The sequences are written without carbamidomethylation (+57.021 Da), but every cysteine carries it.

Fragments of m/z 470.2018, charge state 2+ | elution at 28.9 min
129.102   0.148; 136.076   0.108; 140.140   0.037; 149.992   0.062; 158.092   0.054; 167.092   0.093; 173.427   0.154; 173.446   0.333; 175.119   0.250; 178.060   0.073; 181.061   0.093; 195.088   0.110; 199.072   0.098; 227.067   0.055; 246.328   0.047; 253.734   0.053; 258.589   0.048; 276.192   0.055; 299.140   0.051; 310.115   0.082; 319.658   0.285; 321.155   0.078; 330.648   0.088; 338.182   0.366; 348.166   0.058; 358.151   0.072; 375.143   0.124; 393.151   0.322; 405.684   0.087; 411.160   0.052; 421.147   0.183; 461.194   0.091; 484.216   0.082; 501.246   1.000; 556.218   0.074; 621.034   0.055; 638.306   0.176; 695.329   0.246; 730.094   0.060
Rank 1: EDGHYYR, confident, 99%
PTMs: none | Chemical formula: C41H54N12O14 | Mass error: +0.9 ppm | Matched intensity: 63% | Taxon: Mus musculus | Neutral mass: 938.389 Da
Annotation:
  501.246 y3
  338.182 y2
  319.658 y4²⁺
  175.119 y1
  695.329 y5
  421.147 b4-H2O
  638.306 y4
  195.088 int. GH
  136.076 immonium Y
  167.092 int. GH-CO
  461.194 precursor-H2O²⁺
  405.684 y6²⁺
  310.115 int. DGH
  484.216 y3-NH3
  321.155 y2-NH3
  358.151 int. GHY
  348.166 y5²⁺
  227.067 b2-H2O
  158.092 y1-NH3

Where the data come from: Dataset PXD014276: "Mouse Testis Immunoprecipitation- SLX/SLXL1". The sample derives from Mus musculus. Conditions of this sample: material: testis lysate; treatment: SLX/SLXL1 antibody immunoprecipitation. The proteins were cleaved with trypsin. Dissociation method: HCD.